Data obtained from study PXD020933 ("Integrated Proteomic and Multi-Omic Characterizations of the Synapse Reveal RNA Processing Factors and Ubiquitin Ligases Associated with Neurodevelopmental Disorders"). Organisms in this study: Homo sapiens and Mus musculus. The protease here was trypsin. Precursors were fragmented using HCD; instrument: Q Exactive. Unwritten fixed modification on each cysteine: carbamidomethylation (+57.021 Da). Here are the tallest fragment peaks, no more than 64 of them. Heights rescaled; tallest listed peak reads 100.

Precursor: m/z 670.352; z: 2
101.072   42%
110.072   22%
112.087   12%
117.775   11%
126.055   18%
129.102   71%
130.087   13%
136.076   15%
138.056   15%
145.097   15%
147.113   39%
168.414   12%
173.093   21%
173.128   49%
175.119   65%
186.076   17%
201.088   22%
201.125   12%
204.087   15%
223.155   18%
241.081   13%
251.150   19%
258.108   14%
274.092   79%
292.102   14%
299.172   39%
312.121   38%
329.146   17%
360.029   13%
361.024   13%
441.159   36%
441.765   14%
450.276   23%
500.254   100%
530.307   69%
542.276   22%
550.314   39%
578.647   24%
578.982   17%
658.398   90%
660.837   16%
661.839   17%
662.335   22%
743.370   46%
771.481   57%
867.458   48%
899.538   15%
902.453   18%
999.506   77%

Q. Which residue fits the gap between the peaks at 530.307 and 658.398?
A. For a gap of 128.091, the match is lysine (K), with residue mass 128.095.

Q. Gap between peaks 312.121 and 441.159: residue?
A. Peak-to-peak difference 129.038; matches glutamate (E), residue mass 129.043.

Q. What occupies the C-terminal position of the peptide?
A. Arginine, symbol R.

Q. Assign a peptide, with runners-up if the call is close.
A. [Gln->pyro-Glu]-QEAEQLKNQIR
How sure: confident, 99%

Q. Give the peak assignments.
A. imm(Q) = 101.072, imm(R-NH3) = 112.087, y1 = 175.119, b2 = 241.081, b3 = 312.121, internal AEQ = 329.146, b4 = 441.159, y7-NH3²⁺ = 441.765, y7²⁺ = 450.276, y4 = 530.307, y9²⁺ = 550.314, y5 = 658.398, prec-NH3²⁺ = 661.839, prec-NH3²⁺ iso1 = 662.335, y6 = 771.481, y7 = 899.538

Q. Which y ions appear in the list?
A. y1, y4, y5, y6, y7 and y9.

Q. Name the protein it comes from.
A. Guanine nucleotide-binding protein G(I)/G(S)/G(T) subunit beta-1 (GNB1, P62873, Homo sapiens), residues 9 to 19 (other genes whose proteins hold it: 1).

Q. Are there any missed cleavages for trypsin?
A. 1, namely after K7.

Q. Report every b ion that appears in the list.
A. b2, b3 and b4.